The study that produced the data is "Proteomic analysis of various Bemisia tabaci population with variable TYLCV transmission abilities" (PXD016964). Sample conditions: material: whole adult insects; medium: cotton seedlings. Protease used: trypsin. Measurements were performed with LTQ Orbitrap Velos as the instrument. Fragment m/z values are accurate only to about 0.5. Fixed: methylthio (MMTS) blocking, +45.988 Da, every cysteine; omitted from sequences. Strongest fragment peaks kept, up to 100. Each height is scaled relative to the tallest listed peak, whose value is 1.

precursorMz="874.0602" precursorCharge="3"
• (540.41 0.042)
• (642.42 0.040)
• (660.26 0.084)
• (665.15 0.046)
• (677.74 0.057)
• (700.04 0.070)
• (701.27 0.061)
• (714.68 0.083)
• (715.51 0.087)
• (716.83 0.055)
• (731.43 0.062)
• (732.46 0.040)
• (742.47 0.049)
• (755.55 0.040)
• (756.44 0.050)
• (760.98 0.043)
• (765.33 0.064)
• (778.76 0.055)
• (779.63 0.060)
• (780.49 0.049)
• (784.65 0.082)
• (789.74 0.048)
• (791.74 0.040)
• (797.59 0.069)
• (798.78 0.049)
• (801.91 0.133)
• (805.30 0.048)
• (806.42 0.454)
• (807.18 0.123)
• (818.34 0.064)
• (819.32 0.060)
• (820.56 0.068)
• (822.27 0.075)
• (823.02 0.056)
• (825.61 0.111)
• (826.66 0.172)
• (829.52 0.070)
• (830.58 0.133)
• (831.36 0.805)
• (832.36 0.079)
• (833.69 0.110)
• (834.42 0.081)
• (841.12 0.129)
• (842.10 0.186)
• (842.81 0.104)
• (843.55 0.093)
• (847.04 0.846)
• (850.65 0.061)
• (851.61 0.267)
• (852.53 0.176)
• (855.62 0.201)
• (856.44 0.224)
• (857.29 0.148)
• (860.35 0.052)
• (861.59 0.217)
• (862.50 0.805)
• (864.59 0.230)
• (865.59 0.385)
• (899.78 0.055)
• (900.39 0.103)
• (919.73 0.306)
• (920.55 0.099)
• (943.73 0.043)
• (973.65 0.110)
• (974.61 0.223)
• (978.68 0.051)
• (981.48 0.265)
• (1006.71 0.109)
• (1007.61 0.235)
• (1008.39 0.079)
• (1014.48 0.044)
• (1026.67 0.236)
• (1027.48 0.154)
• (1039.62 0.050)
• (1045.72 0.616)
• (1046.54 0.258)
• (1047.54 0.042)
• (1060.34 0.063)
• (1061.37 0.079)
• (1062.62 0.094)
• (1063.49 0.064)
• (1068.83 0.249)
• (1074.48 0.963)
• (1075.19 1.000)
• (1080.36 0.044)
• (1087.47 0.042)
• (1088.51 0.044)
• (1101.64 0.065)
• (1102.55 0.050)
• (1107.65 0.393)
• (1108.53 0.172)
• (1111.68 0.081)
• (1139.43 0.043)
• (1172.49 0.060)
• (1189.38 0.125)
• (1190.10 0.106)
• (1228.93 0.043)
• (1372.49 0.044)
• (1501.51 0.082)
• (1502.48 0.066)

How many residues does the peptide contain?
It has 23 residues.

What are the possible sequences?
QNTEGEYAMLEHESVHGVVESM(+15.99)K
Probability correct: 95%

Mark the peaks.
y7 765.33 | y10 1088.51 | y13^2 742.47 | y15^2 864.59 | y16^2 900.39 | y17^2 981.48 | y18^2 1045.72 | y19^2 1074.48 | y21^2 1189.38 | y22^3 831.36 | b7 822.27 | b18^2 1006.71 | y15-H2O^2 855.62 | b7-NH3 805.30 | b20-H2O^2 1111.68 | b22^3 or y22-H2O^3 825.61

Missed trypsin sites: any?
There are none.